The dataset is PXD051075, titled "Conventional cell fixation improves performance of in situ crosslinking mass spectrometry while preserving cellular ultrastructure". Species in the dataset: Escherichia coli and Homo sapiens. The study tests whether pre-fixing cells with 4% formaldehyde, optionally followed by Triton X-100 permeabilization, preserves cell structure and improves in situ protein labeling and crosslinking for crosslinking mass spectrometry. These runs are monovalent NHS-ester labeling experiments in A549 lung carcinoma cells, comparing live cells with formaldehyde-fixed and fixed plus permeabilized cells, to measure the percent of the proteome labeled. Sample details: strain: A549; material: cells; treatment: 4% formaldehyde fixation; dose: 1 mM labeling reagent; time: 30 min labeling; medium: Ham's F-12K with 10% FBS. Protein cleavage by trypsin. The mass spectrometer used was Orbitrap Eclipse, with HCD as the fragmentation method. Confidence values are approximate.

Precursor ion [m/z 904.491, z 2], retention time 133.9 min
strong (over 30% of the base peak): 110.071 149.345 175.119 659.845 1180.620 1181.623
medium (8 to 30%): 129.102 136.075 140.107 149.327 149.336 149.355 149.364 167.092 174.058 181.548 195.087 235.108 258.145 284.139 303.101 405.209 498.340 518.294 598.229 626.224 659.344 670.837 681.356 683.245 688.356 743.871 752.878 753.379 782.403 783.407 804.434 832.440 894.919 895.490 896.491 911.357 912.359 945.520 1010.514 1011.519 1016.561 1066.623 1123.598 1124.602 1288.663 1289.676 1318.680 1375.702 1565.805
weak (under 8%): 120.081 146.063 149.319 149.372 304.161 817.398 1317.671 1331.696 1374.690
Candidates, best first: unknown
Observed mass: 1806.967 Da